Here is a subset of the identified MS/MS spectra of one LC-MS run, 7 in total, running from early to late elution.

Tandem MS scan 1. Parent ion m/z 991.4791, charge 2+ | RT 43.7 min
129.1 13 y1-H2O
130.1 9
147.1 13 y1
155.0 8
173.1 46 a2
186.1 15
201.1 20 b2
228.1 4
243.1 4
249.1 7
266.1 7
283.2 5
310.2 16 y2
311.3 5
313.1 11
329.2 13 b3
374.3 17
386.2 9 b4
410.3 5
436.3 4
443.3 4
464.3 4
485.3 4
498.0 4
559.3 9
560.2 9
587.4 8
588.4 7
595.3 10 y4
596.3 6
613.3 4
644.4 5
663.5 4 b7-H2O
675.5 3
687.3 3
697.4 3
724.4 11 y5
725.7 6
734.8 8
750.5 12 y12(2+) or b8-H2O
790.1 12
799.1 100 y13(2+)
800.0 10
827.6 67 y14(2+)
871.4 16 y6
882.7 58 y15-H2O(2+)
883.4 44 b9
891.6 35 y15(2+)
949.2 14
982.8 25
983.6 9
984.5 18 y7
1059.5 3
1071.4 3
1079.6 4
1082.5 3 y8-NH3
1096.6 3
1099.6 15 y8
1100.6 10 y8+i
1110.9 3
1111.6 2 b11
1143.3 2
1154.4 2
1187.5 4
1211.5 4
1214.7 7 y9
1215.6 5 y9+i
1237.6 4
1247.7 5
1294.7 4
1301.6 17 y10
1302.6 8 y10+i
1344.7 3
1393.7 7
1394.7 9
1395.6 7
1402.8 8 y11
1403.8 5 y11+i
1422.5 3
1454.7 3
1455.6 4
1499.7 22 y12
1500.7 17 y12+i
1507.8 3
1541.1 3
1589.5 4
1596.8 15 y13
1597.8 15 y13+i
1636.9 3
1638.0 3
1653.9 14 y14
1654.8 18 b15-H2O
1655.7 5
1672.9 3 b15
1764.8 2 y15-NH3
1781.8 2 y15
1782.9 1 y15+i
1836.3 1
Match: TVQGPPTSDDIFEREYK (almost certain)

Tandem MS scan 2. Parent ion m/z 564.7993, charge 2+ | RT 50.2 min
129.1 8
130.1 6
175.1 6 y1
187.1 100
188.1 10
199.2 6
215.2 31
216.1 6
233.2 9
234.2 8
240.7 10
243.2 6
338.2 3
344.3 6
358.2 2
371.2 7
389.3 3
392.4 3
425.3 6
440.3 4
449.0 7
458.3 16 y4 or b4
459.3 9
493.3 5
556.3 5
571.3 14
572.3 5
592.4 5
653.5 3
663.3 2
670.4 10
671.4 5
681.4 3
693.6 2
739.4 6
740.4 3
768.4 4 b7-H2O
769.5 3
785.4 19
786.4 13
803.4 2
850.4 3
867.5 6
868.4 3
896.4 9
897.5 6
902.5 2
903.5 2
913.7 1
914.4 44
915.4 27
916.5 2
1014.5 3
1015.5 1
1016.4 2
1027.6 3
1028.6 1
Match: WLGTRGDPAR (highly likely)

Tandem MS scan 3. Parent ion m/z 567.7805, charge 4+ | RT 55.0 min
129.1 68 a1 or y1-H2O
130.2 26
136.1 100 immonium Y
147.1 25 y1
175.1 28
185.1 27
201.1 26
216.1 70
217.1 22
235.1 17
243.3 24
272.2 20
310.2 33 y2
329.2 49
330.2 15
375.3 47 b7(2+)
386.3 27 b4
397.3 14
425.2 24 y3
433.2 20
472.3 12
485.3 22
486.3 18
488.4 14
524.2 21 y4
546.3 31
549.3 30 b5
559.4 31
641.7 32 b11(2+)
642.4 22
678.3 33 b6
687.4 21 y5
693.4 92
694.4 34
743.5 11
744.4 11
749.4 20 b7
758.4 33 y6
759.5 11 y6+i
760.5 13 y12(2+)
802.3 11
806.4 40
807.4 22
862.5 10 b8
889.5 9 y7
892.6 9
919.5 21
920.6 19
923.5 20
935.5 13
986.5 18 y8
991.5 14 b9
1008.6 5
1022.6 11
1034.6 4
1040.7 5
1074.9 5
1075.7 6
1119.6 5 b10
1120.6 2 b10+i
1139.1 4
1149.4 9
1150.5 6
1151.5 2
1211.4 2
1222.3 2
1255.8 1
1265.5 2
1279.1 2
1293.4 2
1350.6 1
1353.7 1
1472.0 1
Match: RASAYEALEKYPMAYVDYK (almost certain)

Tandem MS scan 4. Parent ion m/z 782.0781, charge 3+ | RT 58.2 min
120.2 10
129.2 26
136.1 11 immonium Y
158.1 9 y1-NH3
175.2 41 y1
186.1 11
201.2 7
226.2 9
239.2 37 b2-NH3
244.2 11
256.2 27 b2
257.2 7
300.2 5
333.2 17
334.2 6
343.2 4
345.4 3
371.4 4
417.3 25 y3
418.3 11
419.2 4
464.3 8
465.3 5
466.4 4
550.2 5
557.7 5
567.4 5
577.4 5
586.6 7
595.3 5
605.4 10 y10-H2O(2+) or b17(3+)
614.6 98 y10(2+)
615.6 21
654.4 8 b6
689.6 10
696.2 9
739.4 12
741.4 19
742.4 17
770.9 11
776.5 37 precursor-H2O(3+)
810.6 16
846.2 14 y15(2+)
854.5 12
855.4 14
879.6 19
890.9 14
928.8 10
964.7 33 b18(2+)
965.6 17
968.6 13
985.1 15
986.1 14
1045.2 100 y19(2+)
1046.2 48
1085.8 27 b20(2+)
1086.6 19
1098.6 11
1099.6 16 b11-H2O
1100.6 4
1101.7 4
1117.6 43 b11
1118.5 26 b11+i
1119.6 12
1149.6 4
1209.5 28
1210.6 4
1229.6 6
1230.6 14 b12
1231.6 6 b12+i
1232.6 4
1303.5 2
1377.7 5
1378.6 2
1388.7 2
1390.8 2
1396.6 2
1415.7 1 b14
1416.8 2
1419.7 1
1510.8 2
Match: VRPCVVYGGADIGQQIRDLER (highly likely)

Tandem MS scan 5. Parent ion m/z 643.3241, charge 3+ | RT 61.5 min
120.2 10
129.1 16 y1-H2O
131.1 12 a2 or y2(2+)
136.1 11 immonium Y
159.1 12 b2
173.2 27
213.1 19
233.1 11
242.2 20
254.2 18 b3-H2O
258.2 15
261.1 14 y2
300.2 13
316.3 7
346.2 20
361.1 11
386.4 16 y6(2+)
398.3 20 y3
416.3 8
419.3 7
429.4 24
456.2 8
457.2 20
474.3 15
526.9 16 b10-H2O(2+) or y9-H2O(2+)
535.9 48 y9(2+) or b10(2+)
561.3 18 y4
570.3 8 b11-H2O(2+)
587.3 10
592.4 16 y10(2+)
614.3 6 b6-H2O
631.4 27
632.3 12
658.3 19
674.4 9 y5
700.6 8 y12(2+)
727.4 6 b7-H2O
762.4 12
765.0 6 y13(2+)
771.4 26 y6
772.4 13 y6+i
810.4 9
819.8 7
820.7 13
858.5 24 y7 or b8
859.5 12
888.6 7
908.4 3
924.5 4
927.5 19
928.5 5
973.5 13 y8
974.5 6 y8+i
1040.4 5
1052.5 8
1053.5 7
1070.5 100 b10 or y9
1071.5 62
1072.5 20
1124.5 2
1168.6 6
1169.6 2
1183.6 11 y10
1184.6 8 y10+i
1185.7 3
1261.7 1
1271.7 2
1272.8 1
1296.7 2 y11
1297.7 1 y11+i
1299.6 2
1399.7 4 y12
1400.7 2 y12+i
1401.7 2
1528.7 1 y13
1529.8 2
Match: ASIQECILPDSPLYHNK (highly likely)

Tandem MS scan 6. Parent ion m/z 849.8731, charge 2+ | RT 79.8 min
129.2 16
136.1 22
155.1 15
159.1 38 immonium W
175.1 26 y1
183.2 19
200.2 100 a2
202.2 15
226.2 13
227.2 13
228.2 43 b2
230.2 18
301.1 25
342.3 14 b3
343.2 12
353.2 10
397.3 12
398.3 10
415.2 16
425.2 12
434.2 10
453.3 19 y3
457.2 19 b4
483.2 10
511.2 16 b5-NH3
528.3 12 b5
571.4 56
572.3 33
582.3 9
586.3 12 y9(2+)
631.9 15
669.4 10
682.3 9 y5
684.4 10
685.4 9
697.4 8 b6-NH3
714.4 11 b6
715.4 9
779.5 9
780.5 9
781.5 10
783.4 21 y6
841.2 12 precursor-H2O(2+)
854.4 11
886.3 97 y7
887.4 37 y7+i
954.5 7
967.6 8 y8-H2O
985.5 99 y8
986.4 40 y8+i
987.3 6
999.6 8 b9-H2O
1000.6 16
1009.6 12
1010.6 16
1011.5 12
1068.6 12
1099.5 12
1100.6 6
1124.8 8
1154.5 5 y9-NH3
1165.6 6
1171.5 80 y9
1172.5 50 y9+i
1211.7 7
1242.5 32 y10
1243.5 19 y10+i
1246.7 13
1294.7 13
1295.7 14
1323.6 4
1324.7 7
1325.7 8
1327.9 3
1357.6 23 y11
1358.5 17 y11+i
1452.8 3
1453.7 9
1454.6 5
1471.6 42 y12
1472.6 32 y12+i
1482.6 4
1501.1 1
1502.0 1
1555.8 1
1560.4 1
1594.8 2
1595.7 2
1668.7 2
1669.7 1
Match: NINDAWVCTNDMFR (highly likely)

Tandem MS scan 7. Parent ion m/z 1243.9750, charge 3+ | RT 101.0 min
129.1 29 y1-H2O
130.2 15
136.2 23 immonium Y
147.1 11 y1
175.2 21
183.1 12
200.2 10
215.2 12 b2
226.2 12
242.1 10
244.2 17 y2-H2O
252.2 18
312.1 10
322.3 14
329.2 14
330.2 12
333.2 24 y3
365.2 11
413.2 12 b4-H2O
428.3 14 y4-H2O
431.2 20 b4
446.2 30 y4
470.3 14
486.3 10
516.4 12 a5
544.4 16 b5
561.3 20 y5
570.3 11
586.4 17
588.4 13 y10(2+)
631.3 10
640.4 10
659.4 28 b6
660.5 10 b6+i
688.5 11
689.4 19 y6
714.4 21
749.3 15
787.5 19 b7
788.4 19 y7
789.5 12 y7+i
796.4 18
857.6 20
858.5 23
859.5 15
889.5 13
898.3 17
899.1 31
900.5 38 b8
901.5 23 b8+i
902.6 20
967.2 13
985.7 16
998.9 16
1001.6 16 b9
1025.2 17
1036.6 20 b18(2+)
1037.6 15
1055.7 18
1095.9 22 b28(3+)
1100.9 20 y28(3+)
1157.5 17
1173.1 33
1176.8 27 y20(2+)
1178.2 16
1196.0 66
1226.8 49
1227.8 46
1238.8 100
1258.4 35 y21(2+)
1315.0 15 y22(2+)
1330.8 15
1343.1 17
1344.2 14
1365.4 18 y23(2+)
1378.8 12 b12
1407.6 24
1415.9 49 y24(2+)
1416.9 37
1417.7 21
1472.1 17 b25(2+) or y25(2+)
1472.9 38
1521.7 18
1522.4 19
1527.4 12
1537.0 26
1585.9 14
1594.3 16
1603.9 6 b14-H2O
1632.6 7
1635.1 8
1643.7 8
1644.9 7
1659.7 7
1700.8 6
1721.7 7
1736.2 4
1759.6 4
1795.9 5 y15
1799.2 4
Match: LTSELDKLTTLYENLSIHNQQLEEEVKDLADK (almost certain)

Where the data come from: The biological material was derived from Homo sapiens. The study asks whether the two splice isoforms of CDC42, the ubiquitous (CDC42u) and the brain isoform (CDC42b), bind different partners. GFP-tagged constitutively active forms of each isoform, and a GFP-only control, were expressed in HEK cells and pulled down with GFP-Trap beads. Co-precipitated proteins were identified by LC-MS/MS with 4 replicates per condition. Recorded for this sample: strain: HEK; material: cell lysate; extract: GFP-Trap immunoprecipitation, on-bead trypsin/LysC digest; time: 2 days after transfection. The protease here was trypsin. The mass spectrometer used was Orbitrap Fusion, with HCD as the fragmentation method. Expect fragment mass errors of up to 0.5 m/z.